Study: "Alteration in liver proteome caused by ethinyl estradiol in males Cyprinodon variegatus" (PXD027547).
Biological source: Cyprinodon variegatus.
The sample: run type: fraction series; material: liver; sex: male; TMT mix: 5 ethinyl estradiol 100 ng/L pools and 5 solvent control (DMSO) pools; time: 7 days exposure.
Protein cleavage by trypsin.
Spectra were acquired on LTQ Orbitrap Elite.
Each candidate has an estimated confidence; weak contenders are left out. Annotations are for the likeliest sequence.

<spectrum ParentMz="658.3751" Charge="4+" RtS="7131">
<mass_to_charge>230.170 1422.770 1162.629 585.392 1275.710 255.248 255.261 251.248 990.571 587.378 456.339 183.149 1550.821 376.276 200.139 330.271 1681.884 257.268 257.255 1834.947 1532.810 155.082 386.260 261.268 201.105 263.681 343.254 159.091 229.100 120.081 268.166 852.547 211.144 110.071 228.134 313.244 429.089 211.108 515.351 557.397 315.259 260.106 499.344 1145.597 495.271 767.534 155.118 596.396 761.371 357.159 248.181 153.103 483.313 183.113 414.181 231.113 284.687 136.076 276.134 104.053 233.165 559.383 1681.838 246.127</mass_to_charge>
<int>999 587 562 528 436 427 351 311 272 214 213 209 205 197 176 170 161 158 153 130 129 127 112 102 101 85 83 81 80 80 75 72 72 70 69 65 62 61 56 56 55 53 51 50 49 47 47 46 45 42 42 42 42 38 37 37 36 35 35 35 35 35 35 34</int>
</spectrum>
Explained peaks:
ion	m/z
y1 +K(tmt)	376.276
y6	990.571
y8 +GD	1162.629
y9 +L	1275.710
y10 +F	1422.770
y11 +Q	1550.821
y12 +M	1681.884
b2 +NL	228.134
b3 +K(tmt)	585.392
b6 +PLG	852.547
y2-NH3	515.351
y8-NH3	1145.597
y11-H2O	1532.810
b2-NH3	211.108
b3-NH3 2+	284.687
a2	200.139
a3	557.397
internal GP	155.082
internal PL-CO	183.149
internal PM-CO	201.105
internal PL	211.144
internal PM	229.100
internal MQ	260.106
internal PLG	268.166
internal QF	276.134
internal PMQ	357.159
internal GPMQ	414.181
imm. M	104.053
imm. F	120.081
tag ion	230.170
Possible peptides:
1) NLK(tmt)PLGPMQFLGDEETVRK(tmt) (secure)
Mods: a TMT 6/10/11-plex tag on K3 and a TMT 6/10/11-plex tag on K19; Formula: C112[13C]8H198N28[15N]2O33S; Calculated monoisotopic mass: 2629.4667 Da; Precursor error: +1.7 ppm; Explained intensity: 62%; Bond coverage: 10 of 18; Source protein: Phosphoglycerate mutase (A0A3Q2FZI5); Protein positions: 223-241; Species: Cyprinodon variegatus; Measured neutral mass: 2629.471 Da; Residues whose order the peaks leave open: N1-L2, P4-G6, G12-D13, E14-R18